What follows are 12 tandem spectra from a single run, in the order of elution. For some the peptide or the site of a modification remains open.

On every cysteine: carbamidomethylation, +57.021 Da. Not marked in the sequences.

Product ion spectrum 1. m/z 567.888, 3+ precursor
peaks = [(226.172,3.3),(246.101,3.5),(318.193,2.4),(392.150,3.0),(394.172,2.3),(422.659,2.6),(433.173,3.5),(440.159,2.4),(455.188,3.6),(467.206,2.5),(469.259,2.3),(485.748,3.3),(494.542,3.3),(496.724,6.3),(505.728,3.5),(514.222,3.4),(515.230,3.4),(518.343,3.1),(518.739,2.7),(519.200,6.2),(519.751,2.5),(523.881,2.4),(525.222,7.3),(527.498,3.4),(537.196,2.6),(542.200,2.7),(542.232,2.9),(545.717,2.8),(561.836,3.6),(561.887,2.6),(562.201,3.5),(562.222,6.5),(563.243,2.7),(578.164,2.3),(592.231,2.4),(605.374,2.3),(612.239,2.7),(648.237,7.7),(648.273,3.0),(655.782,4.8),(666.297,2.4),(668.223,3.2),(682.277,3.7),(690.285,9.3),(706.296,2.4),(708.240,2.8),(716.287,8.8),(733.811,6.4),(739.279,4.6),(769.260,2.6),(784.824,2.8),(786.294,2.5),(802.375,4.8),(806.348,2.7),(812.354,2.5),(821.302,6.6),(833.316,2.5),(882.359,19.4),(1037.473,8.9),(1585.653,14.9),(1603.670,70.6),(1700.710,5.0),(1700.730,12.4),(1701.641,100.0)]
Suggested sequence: HSS[Phospho]GQDKPHETY[Phospho]R - 95%
Modifications: phosphorylation on S3 and phosphorylation on Y12; Elemental formula: C64H98N22O29P2; Neutral mass: 1700.642 Da; Order taken from the database: H1-S2, G4-Q5, P8-H9, T11-R13
Peak assignments:
- 1701.64: precursor
- 882.36: y(6)
- 690.29: y(11)-H3PO4++
- 648.24: y(4)
- 733.81: y(12)-H3PO4++
- 496.72: y(7)-H2O++
- 519.20: y(3)
- 655.78: y(10)++
- 739.28: y(11)++
- 505.73: y(7)++
- 562.20: precursor-NH3+++
- 433.17: y(6)-NH3++
- 563.24: y(8)++
- 561.89: precursor-H2O+++
- 592.23: b(10)++

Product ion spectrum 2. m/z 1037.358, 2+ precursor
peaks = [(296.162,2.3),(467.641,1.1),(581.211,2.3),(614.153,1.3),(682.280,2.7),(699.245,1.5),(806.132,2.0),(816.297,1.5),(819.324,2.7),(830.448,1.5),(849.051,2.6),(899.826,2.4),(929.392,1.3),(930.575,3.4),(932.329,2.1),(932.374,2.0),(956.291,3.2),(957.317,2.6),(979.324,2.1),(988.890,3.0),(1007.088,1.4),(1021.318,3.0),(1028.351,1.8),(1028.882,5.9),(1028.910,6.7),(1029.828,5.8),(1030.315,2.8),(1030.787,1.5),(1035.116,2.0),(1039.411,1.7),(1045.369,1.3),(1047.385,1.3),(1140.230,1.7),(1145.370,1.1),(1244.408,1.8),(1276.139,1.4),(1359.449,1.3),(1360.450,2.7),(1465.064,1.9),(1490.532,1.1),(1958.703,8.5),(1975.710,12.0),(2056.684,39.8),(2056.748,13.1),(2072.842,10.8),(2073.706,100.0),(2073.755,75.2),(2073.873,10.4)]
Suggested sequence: QDNQNDDS[Phospho]EEHDDGGYR - 90%
Modifications: phosphorylation on S8; Elemental formula: C76H109N26O41P; Neutral mass: 2072.701 Da; Order taken from the database: Q1-D6, S8-E10, D12-R17
Peak assignments:
- 2073.71: precursor
- 682.28: y(6)
- 819.32: y(7)
- 1244.41: y(10)
- 1028.35: precursor-H2O++
- 1359.45: y(11)
- 1490.53: y(13)-H3PO4

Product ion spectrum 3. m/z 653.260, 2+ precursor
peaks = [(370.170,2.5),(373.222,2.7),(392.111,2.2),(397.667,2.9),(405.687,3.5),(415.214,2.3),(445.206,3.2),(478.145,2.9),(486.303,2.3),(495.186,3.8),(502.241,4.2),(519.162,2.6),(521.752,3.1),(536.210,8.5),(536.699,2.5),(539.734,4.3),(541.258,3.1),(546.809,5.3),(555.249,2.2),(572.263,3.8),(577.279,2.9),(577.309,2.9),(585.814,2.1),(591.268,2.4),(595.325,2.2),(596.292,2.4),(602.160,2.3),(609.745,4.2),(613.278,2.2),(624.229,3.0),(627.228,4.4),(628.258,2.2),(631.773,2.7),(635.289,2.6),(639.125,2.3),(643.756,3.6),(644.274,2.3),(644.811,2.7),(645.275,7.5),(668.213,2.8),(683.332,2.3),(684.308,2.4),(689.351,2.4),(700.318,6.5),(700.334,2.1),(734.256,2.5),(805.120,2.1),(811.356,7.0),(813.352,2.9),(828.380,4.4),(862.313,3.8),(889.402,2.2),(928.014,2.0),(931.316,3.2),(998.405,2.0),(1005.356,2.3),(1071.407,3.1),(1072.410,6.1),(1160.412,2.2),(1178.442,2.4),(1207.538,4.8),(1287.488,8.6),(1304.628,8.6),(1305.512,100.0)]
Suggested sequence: SFY[Phospho]QQQCHK - 90%
Modifications: phosphorylation on Y3; Elemental formula: C53H77N16O19PS; Neutral mass: 1304.505 Da; Order taken from the database: C7-K9
Peak assignments:
- 1305.51: precursor
- 536.21: y(7)++
- 811.36: y(6)-NH3
- 700.32: y(5)
- 828.38: y(6)
- 609.75: y(8)++
- 572.26: y(4)
- 862.31: b(6)
- 1071.41: y(7)
- 478.15: b(3)
- 734.26: b(5)

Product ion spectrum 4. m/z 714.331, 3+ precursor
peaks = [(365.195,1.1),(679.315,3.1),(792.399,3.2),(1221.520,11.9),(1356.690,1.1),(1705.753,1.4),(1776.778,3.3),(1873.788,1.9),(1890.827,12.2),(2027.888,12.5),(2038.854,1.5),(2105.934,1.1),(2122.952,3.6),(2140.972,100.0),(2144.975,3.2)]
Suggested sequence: IHNAENIQPGEQKY[Phospho]EYK - 50%; alternatively IHNAENIQPGEQKYEY[Phospho]K - 40%
Same sequence; the site is what is uncertain.
Neutral mass: 2139.971 Da
Peak assignments for the first candidate:
- 2140.97: precursor
- 2027.89: y(16)
- 1890.83: y(15)
- 1221.52: y(9)
- 1776.78: y(14)
- 792.40: b(7)
- 679.32: b(6)
- 1873.79: y(15)-NH3
- 1705.75: y(13)
- 365.20: b(3)

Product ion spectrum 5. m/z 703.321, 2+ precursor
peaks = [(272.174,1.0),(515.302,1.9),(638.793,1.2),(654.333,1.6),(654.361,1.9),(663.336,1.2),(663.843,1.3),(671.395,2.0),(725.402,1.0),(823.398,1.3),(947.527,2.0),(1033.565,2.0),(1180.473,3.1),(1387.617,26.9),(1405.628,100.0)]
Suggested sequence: EY[Phospho]SGFAGVSRPR - 85%; alternatively EYS[Phospho]GFAGVSRPR - 5%
Same sequence; the site is what is uncertain.
Modifications: phosphorylation on Y2; Elemental formula: C58H89N18O21P; Neutral mass: 1404.627 Da; Order taken from the database: S3-A6, G7-V8, S9-R10, P11-R12
Peak assignments for the first candidate:
- 1405.63: precursor
- 671.40: y(6)
- 1033.57: y(10)
- 654.36: y(6)-NH3
- 515.30: y(4)
- 654.33: precursor-H3PO4++
- 638.79: y(11)++
- 272.17: y(2)
- 725.40: y(7)-NH3

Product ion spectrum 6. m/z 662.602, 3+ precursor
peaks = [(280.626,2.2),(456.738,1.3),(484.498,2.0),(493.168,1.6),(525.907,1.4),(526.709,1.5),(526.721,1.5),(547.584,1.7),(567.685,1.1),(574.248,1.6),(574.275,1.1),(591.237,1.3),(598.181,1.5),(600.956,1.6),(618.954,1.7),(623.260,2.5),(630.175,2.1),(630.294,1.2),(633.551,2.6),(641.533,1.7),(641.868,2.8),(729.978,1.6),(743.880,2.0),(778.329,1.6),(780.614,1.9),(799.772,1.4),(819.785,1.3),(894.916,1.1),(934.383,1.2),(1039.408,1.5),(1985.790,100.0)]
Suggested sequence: RDEMWSEGRY[Phospho]EYER - 30%; alternatively RDEMWSEGRYEY[Phospho]ER - 25%
Same sequence; the site is what is uncertain.
Neutral mass: 1984.784 Da
Peak assignments for the first candidate:
- 1985.79: precursor
- 574.25: b(9)++
- 526.71: y(7)++
- 591.24: y(8)++
- 934.38: b(7)

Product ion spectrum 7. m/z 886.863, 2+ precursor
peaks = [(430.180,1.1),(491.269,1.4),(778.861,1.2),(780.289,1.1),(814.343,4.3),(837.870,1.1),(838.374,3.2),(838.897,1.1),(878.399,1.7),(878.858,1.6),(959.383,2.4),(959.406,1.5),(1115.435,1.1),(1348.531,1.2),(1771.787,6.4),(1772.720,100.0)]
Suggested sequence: NREEEWDPEYT[Phospho]PK - 70%; alternatively NREEEWDPEY[Phospho]TPK - 15%
Same sequence; the site is what is uncertain.
Neutral mass: 1771.711 Da
Peak assignments for the first candidate:
- 1772.72: precursor
- 814.34: y(6)
- 959.38: b(7)
- 1348.53: b(10)
- 1115.44: y(8)
- 837.87: precursor-H3PO4++

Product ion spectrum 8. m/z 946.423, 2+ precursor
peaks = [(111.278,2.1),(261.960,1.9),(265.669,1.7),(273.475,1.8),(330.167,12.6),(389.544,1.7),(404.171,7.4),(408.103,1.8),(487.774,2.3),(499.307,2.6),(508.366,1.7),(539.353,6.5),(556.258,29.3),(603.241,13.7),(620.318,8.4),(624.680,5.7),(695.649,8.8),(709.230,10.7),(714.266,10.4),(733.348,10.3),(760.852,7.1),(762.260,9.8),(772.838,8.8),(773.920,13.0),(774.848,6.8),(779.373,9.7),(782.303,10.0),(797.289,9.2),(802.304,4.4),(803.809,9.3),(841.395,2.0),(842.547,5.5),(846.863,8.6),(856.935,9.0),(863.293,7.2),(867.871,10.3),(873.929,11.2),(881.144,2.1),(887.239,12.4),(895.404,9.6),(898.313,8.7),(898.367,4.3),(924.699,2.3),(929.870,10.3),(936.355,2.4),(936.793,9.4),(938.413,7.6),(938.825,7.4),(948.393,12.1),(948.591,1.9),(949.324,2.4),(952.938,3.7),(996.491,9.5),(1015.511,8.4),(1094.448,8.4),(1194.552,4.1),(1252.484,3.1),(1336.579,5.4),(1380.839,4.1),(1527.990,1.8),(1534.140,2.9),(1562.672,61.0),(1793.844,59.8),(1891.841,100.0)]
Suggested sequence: SLEPEPQQSLEDGS[Phospho]PAK - 55%; alternatively SLEPEPQQS[Phospho]LEDGSPAK - 5%
Same sequence; the site is what is uncertain.
Neutral mass: 1890.831 Da
Peak assignments for the first candidate:
- 1891.84: precursor
- 1562.67: y(14)
- 556.26: b(5)
- 330.17: b(3)
- 772.84: y(14)-H2O++
- 1094.45: y(10)-NH3
- 1336.58: y(12)

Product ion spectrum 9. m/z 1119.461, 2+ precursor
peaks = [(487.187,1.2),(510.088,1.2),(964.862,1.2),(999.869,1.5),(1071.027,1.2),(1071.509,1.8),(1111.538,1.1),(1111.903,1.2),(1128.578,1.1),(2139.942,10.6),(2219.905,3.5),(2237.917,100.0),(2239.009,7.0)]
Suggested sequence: KPAESETGLSLEDS[Phospho]DCYEK - 15%; alternatively KPAESETGLS[Phospho]LEDSDCYEK - 15%; alternatively KPAESETGLSLEDSDCY[Phospho]EK - 15%; alternatively KPAES[Phospho]ETGLSLEDSDCYEK - 10%
Same sequence; the site is what is uncertain.
Neutral mass: 2236.907 Da
Peak assignments for the first candidate:
- 2237.92: precursor

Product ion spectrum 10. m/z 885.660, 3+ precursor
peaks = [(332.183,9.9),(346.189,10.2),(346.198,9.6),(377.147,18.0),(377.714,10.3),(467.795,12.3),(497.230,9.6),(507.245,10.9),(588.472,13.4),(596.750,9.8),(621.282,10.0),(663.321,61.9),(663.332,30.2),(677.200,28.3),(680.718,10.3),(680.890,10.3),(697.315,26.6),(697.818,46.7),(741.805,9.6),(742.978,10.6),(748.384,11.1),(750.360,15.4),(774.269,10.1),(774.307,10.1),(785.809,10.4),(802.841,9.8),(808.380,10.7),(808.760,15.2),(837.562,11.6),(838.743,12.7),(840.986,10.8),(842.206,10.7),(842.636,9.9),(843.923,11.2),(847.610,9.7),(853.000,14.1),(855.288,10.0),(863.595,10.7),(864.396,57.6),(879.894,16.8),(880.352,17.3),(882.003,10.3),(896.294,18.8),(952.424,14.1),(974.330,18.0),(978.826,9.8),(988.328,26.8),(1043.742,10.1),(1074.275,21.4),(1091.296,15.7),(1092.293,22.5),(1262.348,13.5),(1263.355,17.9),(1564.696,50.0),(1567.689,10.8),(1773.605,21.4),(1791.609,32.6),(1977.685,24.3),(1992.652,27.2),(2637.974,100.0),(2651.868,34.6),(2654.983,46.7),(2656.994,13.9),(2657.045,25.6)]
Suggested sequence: GFGDGY[Phospho]NGY[Phospho]GGGPGGGNFGGSPGYGGGR - 90%
Modifications: phosphorylation on Y6 and phosphorylation on Y9; Elemental formula: C108H145N33O43P2; Neutral mass: 2653.958 Da; Order taken from the database: G1-D4, G5-Y6, N7-Y9, P13-F18, P22-Y24, G25-R28
Peak assignments:
- 663.32: y(7)
- 864.40: y(10)
- 1564.70: y(19)
- 2654.98: precursor
- 1791.61: b(18)
- 677.20: b(6)
- 1992.65: b(21)
- 697.32: y(16)++
- 1074.28: b(9)-NH3
- 1773.61: b(18)-H2O
- 377.15: b(4)
- 1263.36: b(12) isotope
- 1091.30: b(9)
- 750.36: y(8)
- 853.00: precursor-H3PO4+++
- 1262.35: b(12)
- 346.19: y(4)
- 497.23: y(11)-H2O++

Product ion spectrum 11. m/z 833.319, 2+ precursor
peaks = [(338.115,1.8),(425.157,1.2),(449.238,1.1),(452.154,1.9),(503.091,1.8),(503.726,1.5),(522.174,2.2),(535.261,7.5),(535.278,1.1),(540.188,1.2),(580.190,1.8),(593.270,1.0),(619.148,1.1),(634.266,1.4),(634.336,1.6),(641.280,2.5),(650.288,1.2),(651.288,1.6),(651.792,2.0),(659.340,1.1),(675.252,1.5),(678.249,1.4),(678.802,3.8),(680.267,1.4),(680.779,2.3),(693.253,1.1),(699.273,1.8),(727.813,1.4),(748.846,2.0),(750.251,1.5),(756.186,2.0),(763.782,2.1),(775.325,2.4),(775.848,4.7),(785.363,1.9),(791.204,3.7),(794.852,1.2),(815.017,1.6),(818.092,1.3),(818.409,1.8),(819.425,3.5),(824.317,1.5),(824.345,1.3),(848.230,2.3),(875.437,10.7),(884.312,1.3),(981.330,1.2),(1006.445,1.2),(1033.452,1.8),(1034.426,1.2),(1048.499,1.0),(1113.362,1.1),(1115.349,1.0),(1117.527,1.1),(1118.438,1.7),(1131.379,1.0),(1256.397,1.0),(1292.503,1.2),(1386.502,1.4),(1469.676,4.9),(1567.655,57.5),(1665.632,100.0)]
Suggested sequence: LGS[Phospho]GGS[Phospho]GDGPSVSWSR - 90%
Modifications: phosphorylation on S3 and phosphorylation on S6; Elemental formula: C62H98N20O30P2; Neutral mass: 1664.623 Da; Order taken from the database: L1-S3, G7-D8, P10-S11, S13-R16
Peak assignments:
- 1665.63: precursor
- 875.44: y(8)
- 535.26: y(4)
- 791.20: b(8)
- 848.23: b(9)
- 452.15: b(5)
- 338.12: b(3)
- 699.27: y(14)-H3PO4++
- 818.41: y(7)
- 634.34: y(5)
- 824.32: precursor-H2O++
- 750.25: b(9)-H3PO4
- 1386.50: b(14)-H2O
- 1113.36: b(12)-H2O
- 619.15: b(6)
- 1131.38: b(12)

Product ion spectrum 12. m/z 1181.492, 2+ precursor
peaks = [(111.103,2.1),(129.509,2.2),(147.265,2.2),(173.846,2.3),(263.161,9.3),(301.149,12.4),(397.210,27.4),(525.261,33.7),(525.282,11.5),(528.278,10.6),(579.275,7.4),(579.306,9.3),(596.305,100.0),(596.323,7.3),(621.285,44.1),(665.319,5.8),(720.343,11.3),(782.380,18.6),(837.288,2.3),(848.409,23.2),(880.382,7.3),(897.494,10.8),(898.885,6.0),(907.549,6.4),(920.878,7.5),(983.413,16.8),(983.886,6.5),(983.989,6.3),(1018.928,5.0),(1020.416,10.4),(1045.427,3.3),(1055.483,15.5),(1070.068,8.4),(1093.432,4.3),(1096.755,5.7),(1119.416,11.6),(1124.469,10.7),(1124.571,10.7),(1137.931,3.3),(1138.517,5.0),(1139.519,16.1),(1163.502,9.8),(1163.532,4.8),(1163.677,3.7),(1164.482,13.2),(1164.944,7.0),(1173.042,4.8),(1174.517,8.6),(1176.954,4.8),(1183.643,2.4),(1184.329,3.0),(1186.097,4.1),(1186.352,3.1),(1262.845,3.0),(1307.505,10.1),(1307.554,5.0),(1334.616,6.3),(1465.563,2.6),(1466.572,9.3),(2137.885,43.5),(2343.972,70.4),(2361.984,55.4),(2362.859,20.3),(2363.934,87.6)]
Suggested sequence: [Gln->pyro-Glu]-QITAQAWDGTTDY[Phospho]QVEETSR - 95%
Modifications: cyclisation to pyroglutamate on the N-terminus and phosphorylation on Y13; Elemental formula: C97H145N26O41P; Neutral mass: 2360.969 Da; Order taken from the database: Q1-I2, G9-T10, T11-Y13, E16-R20
Peak assignments:
- 596.31: b(6)
- 2361.98: precursor
- 621.29: y(5)
- 2137.89: y(18)
- 525.26: b(5)
- 397.21: b(4)
- 848.41: y(7)
- 782.38: b(7)
- 983.41: y(16)++
- 1139.52: b(11)-NH3
- 1055.48: b(10)
- 301.15: internal TAQ
- 720.34: y(6)
- 1307.51: y(10)
- 579.28: b(6)-NH3
- 880.38: b(8)-NH3
- 1018.93: y(17)++
- 1138.52: b(11)-H2O
- 1465.56: y(12)

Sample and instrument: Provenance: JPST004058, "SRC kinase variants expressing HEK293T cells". The sample derives from Homo sapiens. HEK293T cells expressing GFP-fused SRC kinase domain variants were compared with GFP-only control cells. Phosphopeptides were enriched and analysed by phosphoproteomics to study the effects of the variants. Conditions of this sample: strain: HEK293T; material: cell lysate; extract: TiO2 phosphopeptide enrichment. The proteins had been digested by trypsin.